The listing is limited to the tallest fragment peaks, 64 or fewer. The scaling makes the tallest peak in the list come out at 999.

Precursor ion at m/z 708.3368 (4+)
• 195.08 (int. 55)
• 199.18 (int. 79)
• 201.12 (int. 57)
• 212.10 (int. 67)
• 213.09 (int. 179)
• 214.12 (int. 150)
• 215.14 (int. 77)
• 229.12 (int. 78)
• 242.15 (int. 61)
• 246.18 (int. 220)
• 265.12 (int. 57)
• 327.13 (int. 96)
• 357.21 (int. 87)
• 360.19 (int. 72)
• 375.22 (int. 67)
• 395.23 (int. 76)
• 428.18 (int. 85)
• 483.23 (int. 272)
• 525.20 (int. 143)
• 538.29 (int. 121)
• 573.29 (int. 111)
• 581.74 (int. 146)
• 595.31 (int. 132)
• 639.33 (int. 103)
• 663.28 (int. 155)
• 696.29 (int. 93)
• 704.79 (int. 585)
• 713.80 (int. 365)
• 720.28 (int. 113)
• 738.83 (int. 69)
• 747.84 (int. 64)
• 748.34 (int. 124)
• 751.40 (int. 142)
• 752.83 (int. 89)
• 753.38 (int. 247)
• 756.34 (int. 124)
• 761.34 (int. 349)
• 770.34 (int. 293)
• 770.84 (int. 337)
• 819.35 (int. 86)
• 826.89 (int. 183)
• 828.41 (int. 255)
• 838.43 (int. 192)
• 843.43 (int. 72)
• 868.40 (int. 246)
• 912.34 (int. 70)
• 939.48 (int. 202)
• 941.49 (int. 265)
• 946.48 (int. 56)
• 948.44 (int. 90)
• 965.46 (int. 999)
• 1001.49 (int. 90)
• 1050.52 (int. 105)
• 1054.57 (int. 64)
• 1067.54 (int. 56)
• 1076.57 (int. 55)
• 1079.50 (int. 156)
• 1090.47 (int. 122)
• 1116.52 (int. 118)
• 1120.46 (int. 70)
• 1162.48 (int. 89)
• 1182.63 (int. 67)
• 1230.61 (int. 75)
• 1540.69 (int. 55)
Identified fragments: 246.18 y2, 375.22 y3, 538.29 y4, 639.33 y5, 753.38 y6, 868.40 y7, 965.46 y8, 483.23 y8^2+, 1079.50 y9, 912.34 b7, 525.20 b8^2+, 1162.48 b9, 581.74 b9^2+, 663.28 b10^2+, 713.80 b11^2+, 770.34 b12^2+, 826.89 b13^2+, 357.21 y3-H2O, 704.79 b11-H2O^2+, 761.34 b12-H2O^2+, 201.12 EV-CO internal, 212.10 NP internal, 213.09 PD internal, 214.12 VN internal, 215.14 TL internal, 229.12 EV internal, 265.12 YT internal, 327.13 NPD internal, 428.18 PDNT internal, 720.28 PDNTYE internal, 770.84 b12^2+ 13C
Shortlist: {"C(cam)KDDEYTHLYTLIVNPDNTYEVK": "99%"}
Mass error: +0.5 ppm
Backbone bonds with an ion: 15 of 22
Protein: Calreticulin (A0A8P4GRU2)

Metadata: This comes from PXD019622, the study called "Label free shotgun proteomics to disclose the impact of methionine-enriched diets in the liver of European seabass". Sample: Dicentrarchus labrax. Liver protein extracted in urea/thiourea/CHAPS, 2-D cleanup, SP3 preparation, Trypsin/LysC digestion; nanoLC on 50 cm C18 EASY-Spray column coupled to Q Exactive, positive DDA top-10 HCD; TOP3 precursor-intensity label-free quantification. The digestion used trypsin. The spectra were recorded on Q Exactive.